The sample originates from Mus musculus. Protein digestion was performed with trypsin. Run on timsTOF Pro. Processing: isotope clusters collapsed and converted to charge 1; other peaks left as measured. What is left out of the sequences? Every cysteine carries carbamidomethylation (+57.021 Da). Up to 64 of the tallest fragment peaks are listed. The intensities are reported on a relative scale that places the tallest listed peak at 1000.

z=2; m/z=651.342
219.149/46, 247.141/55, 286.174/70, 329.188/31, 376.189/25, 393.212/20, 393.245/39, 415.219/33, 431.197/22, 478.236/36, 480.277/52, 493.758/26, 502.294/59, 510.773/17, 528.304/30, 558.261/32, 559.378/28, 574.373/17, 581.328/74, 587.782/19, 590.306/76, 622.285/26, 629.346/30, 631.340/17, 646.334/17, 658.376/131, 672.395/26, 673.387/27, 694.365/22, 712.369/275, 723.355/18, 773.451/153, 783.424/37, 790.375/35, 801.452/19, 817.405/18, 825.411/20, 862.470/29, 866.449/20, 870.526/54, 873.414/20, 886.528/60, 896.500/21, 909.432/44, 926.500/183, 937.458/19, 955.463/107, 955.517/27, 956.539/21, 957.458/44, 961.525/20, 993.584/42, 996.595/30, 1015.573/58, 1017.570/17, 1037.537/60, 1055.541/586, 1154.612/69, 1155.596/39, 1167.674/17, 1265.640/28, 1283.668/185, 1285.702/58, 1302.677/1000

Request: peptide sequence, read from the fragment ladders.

The neutral mass is 1300.669 Da for the 2+ precursor at m/z 651.342.

y-ion series, C-terminus onward, starting at 19.018 (water plus a proton):
y 393.245: +374.227 = a stretch that the mass alone does not identify
y 480.277: +87.032 = S
y 581.328: +101.051 = T
y 712.369: +131.041 = M
y 926.500: +214.131 = possibly L/I + T
y 1055.541: +129.041 = E
y 1154.612: +99.071 = V
From the final y ion to the whole peptide (MH+): 147.06 = F

The b series is read from the N-terminus and starts from a proton (1.007):
b2 247.141: +246.134 = possibly F + V
b3 376.189: +129.048 = E
b 909.432: +533.243 = a stretch that the mass alone does not identify
Difference between MH+ less water and the last b ion: 374.23 = a stretch that the mass alone does not identify

So far the sequence reads FVE[214.131]MTS[374.227], with masses in place of the unread parts.

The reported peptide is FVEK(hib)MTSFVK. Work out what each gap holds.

214.131 Da is K(hib), whose residues add up to 214.132.
374.227 Da is FVK, whose residues add up to 374.232.
Peptide mass: 1300.674 Da (calculated).

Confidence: 0.90
Interpreted peaks:
393.245  y3 +FVK
480.277  y4 +S
581.328  y5 +T
712.369  y6 +M
926.500  y7 +K(hib)
1055.541  y8 +E
1154.612  y9 +V
247.141  b2 +FV
376.189  b3 +E
909.432  b7
1155.596  b9 +FV
694.365  y6-18
1037.537  y8-18
219.149  a2